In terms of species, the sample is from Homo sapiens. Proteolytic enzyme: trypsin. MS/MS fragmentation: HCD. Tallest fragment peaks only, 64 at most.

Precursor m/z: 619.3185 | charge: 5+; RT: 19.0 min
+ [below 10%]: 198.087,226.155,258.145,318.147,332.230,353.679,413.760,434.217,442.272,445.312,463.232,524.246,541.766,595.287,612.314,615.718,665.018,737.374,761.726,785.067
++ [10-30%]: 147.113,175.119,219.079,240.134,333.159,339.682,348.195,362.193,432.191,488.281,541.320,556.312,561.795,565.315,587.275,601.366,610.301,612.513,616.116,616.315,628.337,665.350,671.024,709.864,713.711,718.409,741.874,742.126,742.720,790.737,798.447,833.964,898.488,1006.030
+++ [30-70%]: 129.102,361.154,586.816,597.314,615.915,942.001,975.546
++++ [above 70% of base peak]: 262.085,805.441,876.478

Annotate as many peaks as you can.
175.119  y1 +R
488.281  y4 +EAL
601.366  y5 +L
413.760  y7^2+ +PK
442.272  y8^2+ +G
541.320  y10^2+ +PT
798.447  y15^2+
833.964  y16^2+ +A
556.312  y16^3+
898.488  y17^2+ +E
942.001  y18^2+ +S
628.337  y18^3+
1006.030  y19^2+ +Q
671.024  y19^3+
713.711  y21^3+ +GA
742.720  y22^3+ +S
761.726  y23^3+ +G
790.737  y24^3+ +S
258.145  b2 +KE
362.193  b6^2+
434.217  b8^2+ +SG
541.766  b11^2+ +SGA
240.134  b2-H2O
353.679  b6-NH3^2+
615.718  p-H2O^5+
615.915  p-NH3^5+
524.246  internal-EKEH
616.116  p-NH3^5+ isotope
616.315  p-NH3^5+ 2nd isotope

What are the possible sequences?
KEKEHASGSGAQSEAAGRTEPTGPKLEALR [near certain]